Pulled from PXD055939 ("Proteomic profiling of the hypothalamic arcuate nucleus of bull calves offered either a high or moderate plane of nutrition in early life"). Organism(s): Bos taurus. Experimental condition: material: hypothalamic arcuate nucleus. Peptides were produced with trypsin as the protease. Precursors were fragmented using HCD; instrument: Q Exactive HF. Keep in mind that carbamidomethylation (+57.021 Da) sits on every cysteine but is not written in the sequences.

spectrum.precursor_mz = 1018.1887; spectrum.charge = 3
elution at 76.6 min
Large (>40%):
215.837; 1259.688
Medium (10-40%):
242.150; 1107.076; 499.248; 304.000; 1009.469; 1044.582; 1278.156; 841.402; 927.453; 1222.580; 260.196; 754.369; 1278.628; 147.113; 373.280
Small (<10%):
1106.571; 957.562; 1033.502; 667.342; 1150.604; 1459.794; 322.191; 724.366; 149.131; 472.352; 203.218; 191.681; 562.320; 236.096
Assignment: LQEQPASSPQGVQQDTVSQSLDQEVLLK (90%)
Calculated mass: 3051.5360 Da
Mass error: +2.7 ppm
Intensity explained: 44%
Bond coverage: 13 of 27
Observed mass: 3051.544 Da
Stretches of unproven order: L1-Q2, E3-Q4, P5-A6, P9-D15, T16-V17, S18-Q19, L21-E24
Peaks accounted for: 147.11 is y(1); 242.15 is b(2); 260.20 is y(2); 373.28 is y(3); 472.35 is y(4); 499.25 is b(4); 667.34 is b(6); 754.37 is b(7); 841.40 is b(8); 957.56 is y(8); 1044.58 is y(9); 1106.57 is y(20)++; 1259.69 is y(11); 1459.79 is y(13)